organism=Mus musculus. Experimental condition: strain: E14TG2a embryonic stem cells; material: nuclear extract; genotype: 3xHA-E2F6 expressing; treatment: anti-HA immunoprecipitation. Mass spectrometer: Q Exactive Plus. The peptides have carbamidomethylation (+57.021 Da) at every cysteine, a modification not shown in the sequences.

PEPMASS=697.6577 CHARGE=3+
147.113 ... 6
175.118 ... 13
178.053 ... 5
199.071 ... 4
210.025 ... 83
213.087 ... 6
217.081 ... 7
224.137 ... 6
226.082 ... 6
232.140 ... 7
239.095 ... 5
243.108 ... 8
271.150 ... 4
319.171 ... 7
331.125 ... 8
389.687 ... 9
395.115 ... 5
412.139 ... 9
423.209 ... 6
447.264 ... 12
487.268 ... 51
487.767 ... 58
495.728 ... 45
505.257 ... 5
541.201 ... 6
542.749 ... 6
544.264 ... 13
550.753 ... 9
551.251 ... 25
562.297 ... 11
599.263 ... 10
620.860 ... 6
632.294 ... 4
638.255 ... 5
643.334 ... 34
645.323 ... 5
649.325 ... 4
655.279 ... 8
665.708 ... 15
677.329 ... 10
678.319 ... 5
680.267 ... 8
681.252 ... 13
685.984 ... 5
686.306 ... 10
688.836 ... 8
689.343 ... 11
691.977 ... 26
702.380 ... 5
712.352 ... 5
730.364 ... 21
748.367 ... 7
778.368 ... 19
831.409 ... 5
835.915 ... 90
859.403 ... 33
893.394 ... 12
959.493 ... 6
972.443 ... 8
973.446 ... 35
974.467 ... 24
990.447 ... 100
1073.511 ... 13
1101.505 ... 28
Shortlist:
  NRLCVSENQPDTDDKSGR: 0.99
Modifications: only the fixed ones
Molecular formula: C81H135N29O34S
Mass error: +3.1 ppm
Bond coverage: 14 of 17
Protein's organism: Mus musculus
Neutral mass: 2089.951 Da
Annotation: y9 (990.447); y9(2+) (495.728); b8 (973.446); b5 (643.334); b7 (859.403); b9 (1101.505); precursor-NH3(3+) (691.977); b9(2+) (551.251); b6 (730.364); y7 (778.368); a9 (1073.511); y1 (175.118); b4 (544.264); y8 (893.394); y4 (447.264); y5 (562.297); y7(2+) (389.687); y10-H2O(2+) (550.753); int(SEN) (331.125); int(NQ) (243.108); y9-H2O (972.443); y2 (232.140); y3 (319.171); int(SE) (217.081); b9-NH3(2+) (542.749); int(PD) (213.087); y4(2+) (224.137); b6-H2O (712.352); a7 (831.409); int(SE-H2O) (199.071); b2 (271.150)